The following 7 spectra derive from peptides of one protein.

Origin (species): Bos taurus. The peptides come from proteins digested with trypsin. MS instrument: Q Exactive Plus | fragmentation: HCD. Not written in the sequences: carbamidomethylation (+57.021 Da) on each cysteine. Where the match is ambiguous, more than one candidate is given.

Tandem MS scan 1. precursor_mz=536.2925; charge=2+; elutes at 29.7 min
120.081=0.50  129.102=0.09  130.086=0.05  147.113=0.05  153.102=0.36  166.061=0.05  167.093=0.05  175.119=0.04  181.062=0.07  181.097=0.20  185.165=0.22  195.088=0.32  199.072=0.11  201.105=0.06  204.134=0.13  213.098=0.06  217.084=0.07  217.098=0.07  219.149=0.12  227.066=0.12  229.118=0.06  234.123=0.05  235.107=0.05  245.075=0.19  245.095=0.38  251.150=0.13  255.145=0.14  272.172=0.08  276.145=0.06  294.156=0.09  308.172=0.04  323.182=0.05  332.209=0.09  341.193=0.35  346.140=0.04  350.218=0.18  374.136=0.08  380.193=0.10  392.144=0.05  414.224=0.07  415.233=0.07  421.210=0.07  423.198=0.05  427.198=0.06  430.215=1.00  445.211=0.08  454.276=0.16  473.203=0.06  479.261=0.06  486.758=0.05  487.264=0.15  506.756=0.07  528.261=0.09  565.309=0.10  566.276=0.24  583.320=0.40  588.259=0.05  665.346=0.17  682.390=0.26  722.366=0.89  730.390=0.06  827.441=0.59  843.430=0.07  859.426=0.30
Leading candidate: VIHGVYMPR (0.99)
What each peak is:
y1	175.119
a2	185.165
y2-NH3	255.145
y2	272.172
HGV internal	294.156
IHG internal	308.172
b3-H2O	332.209
b3	350.218
y7²⁺	430.215
y8²⁺	486.758
y4	566.276
y5	665.346
y6	722.366
y7	859.426

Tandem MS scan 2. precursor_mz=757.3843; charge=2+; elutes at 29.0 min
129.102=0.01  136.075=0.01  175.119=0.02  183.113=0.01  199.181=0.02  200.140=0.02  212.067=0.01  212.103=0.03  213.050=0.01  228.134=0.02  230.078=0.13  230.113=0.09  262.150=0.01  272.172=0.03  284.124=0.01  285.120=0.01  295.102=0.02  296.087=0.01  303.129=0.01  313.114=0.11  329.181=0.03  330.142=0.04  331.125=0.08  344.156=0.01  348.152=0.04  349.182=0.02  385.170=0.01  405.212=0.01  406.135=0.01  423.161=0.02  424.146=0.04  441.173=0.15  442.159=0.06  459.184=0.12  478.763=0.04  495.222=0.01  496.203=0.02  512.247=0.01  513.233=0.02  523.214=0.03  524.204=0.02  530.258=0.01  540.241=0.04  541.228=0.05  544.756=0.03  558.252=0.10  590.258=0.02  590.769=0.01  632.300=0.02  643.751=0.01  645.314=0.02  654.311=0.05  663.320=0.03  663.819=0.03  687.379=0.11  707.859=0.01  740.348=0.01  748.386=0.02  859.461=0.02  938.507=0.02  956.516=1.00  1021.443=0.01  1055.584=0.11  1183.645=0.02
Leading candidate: DNTQVPTAPQLSSR (0.99)
What each peak is:
y1	175.119
QV-CO internal	200.140
b2-H2O	212.067
TQ-H2O internal	212.103
b2-NH3	213.050
QV internal	228.134
b2	230.078
TQ internal	230.113
y2	262.150
a3	303.129
b3-H2O	313.114
TQV internal	329.181
b3	331.125
NTQ internal	344.156
y3	349.182
b4-H2O	441.173
b4-NH3	442.159
b4	459.184
y9²⁺	478.763
a5	530.258
b5-H2O	540.241
b5-NH3	541.228
b5	558.252
y6	687.379
precursor-H2O²⁺	748.386
y8	859.461
y9-H2O	938.507
y9	956.516
y10	1055.584
y11	1183.645

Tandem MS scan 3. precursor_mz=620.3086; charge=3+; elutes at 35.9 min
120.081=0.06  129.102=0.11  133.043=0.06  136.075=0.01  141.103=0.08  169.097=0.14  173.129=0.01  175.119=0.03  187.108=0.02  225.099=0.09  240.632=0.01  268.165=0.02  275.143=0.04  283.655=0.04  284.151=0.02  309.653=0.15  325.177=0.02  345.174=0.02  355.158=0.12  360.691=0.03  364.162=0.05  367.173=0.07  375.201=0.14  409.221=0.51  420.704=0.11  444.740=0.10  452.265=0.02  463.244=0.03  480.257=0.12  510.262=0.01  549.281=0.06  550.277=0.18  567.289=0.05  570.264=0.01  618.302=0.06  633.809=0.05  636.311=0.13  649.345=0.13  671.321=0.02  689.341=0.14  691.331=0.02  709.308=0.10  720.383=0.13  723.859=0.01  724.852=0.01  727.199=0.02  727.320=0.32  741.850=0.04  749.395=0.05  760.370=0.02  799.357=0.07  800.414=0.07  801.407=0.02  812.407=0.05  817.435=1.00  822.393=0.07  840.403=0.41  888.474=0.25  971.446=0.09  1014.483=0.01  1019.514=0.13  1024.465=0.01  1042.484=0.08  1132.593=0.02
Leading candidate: HSAALSCLMAPAVSCRK (0.99)
What each peak is:
y1-H2O	129.102
Imm-C(cam)	133.043
AP-CO internal	141.103
AP internal	169.097
VS internal	187.108
b2	225.099
b5²⁺	240.632
PAV internal	268.165
b6-H2O²⁺	275.143
b6²⁺	284.151
y5²⁺	325.177
b7-H2O²⁺	355.158
y6²⁺	360.691
b7²⁺	364.162
b4	367.173
y7²⁺	409.221
b8²⁺	420.704
y8²⁺	444.740
a5	452.265
y3	463.244
b5	480.257
y9²⁺	510.262
b6-H2O	549.281
y4	550.277
b6	567.289
y5	649.345
b7-H2O	709.308
y6	720.383
b7	727.320
y7-NH3	800.414
a8	812.407
y7	817.435
b8-H2O	822.393
b8	840.403
y8	888.474
b9	971.446
a10	1014.483
y9	1019.514
b10-H2O	1024.465
b10	1042.484
y10	1132.593

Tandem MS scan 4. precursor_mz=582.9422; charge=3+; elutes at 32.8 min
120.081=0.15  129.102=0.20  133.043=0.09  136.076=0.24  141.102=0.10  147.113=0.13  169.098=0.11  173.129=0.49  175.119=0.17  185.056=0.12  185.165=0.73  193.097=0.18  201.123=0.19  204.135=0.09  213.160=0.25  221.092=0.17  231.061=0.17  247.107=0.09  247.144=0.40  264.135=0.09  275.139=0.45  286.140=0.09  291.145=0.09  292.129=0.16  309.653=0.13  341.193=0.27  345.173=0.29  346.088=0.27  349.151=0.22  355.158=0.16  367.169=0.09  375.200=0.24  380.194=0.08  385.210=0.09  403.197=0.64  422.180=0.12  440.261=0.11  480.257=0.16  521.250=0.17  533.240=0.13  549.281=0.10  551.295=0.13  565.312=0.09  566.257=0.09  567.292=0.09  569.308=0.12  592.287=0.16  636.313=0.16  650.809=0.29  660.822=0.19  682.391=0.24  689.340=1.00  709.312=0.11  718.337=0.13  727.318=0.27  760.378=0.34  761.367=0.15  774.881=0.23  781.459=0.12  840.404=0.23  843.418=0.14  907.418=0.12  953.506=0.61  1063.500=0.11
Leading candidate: HSAALSCLM(ox)APAVSCR (0.99)
What each peak is:
Imm-C(cam)	133.043
y1	175.119
b6-H2O²⁺	275.139
y6²⁺	345.173
b7-H2O²⁺	355.158
b4	367.169
y3	422.180
b5	480.257
y4	521.250
b6-H2O	549.281
b6	567.292
y5	592.287
y6	689.340
b7-H2O	709.312
b7	727.318
y7	760.378
b8	840.404
y8-CH4SO	843.418
y8	907.418
Further peaks fit a co-eluting peptide: VLGDVIEVHGK (2+, m/z 583.33): y1 147.113, y2 204.135, b2 213.160, y3 341.193, b4 385.210, y4 440.261, y5 569.308, y6 682.391, y7 781.459, y9 953.506

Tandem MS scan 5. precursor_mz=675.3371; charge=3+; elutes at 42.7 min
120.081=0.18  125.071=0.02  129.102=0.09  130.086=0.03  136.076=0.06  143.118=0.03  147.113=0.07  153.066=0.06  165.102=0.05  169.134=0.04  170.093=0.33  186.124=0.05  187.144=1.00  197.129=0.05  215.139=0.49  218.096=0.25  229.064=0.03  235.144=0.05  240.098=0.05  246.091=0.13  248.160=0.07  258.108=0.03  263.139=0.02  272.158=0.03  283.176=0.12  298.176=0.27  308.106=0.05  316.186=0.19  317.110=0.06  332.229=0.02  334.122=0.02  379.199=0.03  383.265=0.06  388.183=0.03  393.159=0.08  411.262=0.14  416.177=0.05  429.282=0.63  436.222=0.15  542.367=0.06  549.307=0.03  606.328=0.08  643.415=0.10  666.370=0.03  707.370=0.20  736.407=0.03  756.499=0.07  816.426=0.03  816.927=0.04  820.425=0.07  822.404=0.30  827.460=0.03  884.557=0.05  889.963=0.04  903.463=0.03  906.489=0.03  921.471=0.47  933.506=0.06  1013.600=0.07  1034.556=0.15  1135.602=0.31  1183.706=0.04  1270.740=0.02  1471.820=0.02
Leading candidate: NMFCSNSGIEQLTIPGKK (0.99)
What each peak is:
Imm-F	120.081
y1-H2O	129.102
y1-NH3	130.086
y1	147.113
a2	218.096
b2-NH3	229.064
b2	246.091
PGK internal	283.176
y3	332.229
b3	393.159
y4	429.282
y5	542.367
y6	643.415
y14²⁺	736.407
y7	756.499
y15²⁺	816.426
y15²⁺ isotope	816.927
y8	884.557
y16²⁺	889.963
y9	1013.600
y11	1183.706
y12	1270.740
y14	1471.820
Further peaks fit a co-eluting peptide: TLTIVDTGIGMTK (2+, m/z 675.37): b2 215.139, y2 248.160, b3 316.186, y3 379.199, y4 436.222, y5 549.307, y6 606.328, y8 822.404, y9 921.471, y10 1034.556, y11 1135.602

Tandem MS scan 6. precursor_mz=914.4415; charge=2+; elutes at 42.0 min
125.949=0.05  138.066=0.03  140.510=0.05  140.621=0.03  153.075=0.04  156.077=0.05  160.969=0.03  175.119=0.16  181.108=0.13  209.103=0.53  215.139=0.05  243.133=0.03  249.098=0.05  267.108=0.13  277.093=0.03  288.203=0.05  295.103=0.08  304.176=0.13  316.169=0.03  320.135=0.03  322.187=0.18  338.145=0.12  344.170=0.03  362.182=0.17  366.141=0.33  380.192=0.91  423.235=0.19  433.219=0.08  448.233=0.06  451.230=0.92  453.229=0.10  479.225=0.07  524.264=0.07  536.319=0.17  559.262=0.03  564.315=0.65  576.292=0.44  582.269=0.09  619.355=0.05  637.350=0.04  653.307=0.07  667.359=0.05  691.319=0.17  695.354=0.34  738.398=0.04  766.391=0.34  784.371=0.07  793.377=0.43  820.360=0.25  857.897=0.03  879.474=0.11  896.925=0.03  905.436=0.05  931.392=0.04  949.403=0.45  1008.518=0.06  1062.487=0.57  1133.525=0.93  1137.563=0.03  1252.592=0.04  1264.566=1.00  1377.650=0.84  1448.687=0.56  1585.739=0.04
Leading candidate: LEHALMALEEDQCLR (0.99)
What each peak is:
y1	175.119
HA-CO internal	181.108
HA internal	209.103
a2	215.139
b2	243.133
EH-H2O internal	249.098
EH internal	267.108
y2	288.203
ALM internal	316.169
EHA-H2O internal	320.135
HAL internal	322.187
EHA internal	338.145
b3-H2O	362.182
b3	380.192
a4	423.235
b4-H2O	433.219
y3	448.233
b4	451.230
HALM internal	453.229
a5	536.319
y4-NH3	559.262
b5	564.315
y4	576.292
a6	667.359
y5	691.319
b6	695.354
a7	738.398
b7	766.391
y13-H2O²⁺	784.371
y13²⁺	793.377
y6	820.360
y14²⁺	857.897
b8	879.474
precursor-H2O²⁺	905.436
y7-H2O	931.392
y7	949.403
b9	1008.518
y8	1062.487
y9	1133.525
b10	1137.563
b11	1252.592
y10	1264.566
y11	1377.650
y12	1448.687
y13	1585.739

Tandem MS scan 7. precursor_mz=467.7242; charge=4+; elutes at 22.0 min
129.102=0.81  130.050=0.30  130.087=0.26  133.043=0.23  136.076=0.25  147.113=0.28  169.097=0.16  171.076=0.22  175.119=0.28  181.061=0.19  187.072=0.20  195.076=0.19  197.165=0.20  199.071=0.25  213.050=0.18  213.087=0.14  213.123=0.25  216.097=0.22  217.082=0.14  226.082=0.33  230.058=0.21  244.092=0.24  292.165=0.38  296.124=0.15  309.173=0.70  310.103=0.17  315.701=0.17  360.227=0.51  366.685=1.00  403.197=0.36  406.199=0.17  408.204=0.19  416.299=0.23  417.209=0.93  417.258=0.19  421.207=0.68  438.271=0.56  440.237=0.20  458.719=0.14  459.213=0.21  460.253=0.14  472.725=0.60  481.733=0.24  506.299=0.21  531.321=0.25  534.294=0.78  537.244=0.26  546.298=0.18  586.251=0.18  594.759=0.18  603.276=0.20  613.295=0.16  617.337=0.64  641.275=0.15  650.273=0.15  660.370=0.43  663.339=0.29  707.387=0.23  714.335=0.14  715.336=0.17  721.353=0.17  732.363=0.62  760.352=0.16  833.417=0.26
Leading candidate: KYELENEETDAERNK (0.99)
What each peak is:
y1-H2O	129.102
y1-NH3	130.087
Imm-Y	136.076
y1	147.113
DA internal	187.072
TD-H2O internal	199.071
EN-CO internal	216.097
TD internal	217.082
EN-H2O internal	226.082
EN internal	244.092
b2	292.165
y5²⁺	309.173
y6²⁺	366.685
b3-H2O	403.197
YEL internal	406.199
y7-H2O²⁺	408.204
y7²⁺	417.209
y3	417.258
b3	421.207
y8-H2O²⁺	472.725
y8²⁺	481.733
a4	506.299
b4	534.294
y9-H2O²⁺	537.244
y4	546.298
y10-NH3²⁺	594.759
y10²⁺	603.276
y5	617.337
b5	663.339
y6-NH3	715.336
y6	732.363
b6-NH3	760.352
y7	833.417

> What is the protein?
Lengsin (LGSN, F1MZE0).

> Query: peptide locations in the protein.
DNTQVPTAPQLSSR (124-137), VIHGVYMPR (178-186), NMFCSNSGIEQLTIPGKK (391-408), HSAALSCLMAPAVSCR (416-431), HSAALSCLMAPAVSCRK (416-432), LEHALMALEEDQCLR (524-538), KYELENEETDAERNK (554-568).

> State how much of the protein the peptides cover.
15% coverage, from 88 of 574 residues.